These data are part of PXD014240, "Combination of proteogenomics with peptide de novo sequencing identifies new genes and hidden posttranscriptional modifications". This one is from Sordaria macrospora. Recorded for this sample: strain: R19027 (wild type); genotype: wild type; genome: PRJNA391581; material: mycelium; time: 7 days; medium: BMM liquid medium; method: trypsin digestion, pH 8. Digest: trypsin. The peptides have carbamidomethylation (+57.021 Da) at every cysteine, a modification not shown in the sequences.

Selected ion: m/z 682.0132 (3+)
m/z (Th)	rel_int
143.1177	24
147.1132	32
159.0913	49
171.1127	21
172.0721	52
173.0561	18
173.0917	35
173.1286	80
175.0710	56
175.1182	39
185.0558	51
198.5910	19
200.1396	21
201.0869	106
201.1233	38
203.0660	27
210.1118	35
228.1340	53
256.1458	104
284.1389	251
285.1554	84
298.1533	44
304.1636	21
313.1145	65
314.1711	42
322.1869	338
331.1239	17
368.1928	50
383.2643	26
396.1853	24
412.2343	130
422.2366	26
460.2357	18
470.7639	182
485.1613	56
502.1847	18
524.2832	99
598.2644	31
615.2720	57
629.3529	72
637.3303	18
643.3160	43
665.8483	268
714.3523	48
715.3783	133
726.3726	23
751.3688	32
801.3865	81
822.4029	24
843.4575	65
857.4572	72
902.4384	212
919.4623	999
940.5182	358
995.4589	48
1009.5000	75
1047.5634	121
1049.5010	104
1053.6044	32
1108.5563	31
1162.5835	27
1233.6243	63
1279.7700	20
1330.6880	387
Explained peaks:
175.12,y1 +R
322.19,y2 +F
637.33,y5 +TVD
751.37,y6 +N
822.40,y7 +A
919.46,y8 +P
460.24,y8^2
1047.56,y9 +K
524.28,y9^2
1233.62,y10 +W
1330.69,y11 +P
665.85,y11^2
715.38,y12^2 +V
857.46,y15^2 +GNI
203.07,b2 +DS
331.12,b3 +Q
502.18,b5 +GN
615.27,b6 +I
714.35,b7 +V
902.44,y8-17
185.06,b2-18
313.11,b3-18
485.16,b5-17
1108.56,b10-17
175.07,a2
172.07,int GN
173.13,int TV-28
200.14,int NI-28
201.12,int TV
228.13,int NI
256.15,int PW-28
284.14,int PW
285.16,int GNI
412.23,int PWK
159.09,immonium W
Proposed peptide: DSQGNIVPWKPANTVDFR - very strong
Precursor error: +0.2 ppm
Intensity explained: 71%
Bonds covered: 13 of 17
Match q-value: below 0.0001
Precursor neutral mass: 2043.018 Da
Residues the ladder does not order: D1-S2, G4-N5, T14-D16